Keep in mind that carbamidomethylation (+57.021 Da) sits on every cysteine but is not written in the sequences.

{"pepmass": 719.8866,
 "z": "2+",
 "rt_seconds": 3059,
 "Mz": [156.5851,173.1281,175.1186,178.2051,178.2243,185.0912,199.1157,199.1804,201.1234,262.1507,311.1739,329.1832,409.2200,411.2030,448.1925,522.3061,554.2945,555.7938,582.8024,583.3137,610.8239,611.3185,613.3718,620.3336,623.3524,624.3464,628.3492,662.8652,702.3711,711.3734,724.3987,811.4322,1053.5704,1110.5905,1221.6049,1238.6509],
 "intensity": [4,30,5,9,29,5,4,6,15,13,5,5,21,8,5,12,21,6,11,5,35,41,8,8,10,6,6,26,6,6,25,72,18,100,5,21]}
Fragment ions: 1110.5905 [y_9] | 811.4322 [y_7] | 611.3185 [b_5-NH3] | 610.8239 [y_10-H2O²⁺] | 173.1281 [a_2] | 724.3987 [y_6] | 1238.6509 [y_10] | 409.2200 [y_3] | 1053.5704 [y_8] | 201.1234 [b_2] | 262.1507 [y_2] | 522.3061 [y_4] | 623.3524 [y_5] | 628.3492 [b_5] | 555.7938 [y_9²⁺] | 711.3734 [precursor-NH3²⁺] | 175.1186 [y_1] | 329.1832 [b_3] | 311.1739 [b_3-H2O]
Proposed peptide: SLQGK[GG]STTLFSR
Estimated confidence: 0.99
Also possible: -
Precursor mass error: +0.7 ppm; Share of listed intensity explained: 73%; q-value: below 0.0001; Source protein: ATP-citrate synthase (ACLY, P53396); Protein positions: 484-495; Species: Homo sapiens

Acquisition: This sample is of Homo sapiens origin. Experimental condition: strain: HEK293T; material: cells; genotype: mysterin RZ finger mutant (H4509A) overexpression; extract: K-ε-GG ubiquitin remnant peptide enrichment. The proteins were cleaved with trypsin. Peptides were fragmented with HCD and the spectra were recorded on Orbitrap Fusion Lumos.